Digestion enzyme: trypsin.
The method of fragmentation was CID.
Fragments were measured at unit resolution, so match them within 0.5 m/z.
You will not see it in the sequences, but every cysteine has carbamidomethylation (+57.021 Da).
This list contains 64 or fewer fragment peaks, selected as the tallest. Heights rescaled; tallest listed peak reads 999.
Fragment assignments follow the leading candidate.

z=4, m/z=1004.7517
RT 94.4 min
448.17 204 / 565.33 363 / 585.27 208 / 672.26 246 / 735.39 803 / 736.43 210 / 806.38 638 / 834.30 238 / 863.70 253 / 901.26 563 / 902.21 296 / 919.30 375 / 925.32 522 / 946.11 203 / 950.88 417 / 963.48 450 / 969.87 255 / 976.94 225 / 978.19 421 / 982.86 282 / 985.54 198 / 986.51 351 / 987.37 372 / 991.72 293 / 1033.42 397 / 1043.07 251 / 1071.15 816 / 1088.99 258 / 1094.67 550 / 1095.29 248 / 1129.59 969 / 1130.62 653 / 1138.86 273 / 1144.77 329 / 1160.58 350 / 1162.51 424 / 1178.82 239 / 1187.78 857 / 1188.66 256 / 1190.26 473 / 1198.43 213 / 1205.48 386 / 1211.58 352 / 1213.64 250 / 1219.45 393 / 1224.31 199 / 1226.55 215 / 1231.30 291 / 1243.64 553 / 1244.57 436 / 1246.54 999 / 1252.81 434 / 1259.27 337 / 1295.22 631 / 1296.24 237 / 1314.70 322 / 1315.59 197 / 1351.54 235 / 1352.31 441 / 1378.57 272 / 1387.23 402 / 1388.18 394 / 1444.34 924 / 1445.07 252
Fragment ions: 448.17 [y4], 735.39 [y7 +SEA], 806.38 [y8 +A], 919.30 [y9 +I], 1129.59 [y11 +PL], 1243.64 [y12 +N], 1314.70 [y13 +A], 1211.58 [y36(3+)], 585.27 [b6], 672.26 [b7 +S], 1187.78 [b23(2+)], 1231.30 [b24(2+) +S], 1295.22 [b26(2+) +GA], 1351.54 [b27(2+) +L], 1387.23 [b28(2+) +A], 1444.34 [b29(2+) +N], 1226.55 [y12-NH3], 736.43 [y7 13C], 1130.62 [y11 13C], 1244.57 [y12 13C], 1315.59 [y13 13C]
Sequence: AELAEASSNPEAFLLDALHSSGYSGALANPLIASEASVSR (highly likely, 90%)
Modified residues: none | Molecular formula: C174H275N47O62 | Explained intensity: 39% | Bonds covered: 13 of 39 | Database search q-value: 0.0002 | Neutral mass: 4014.978 Da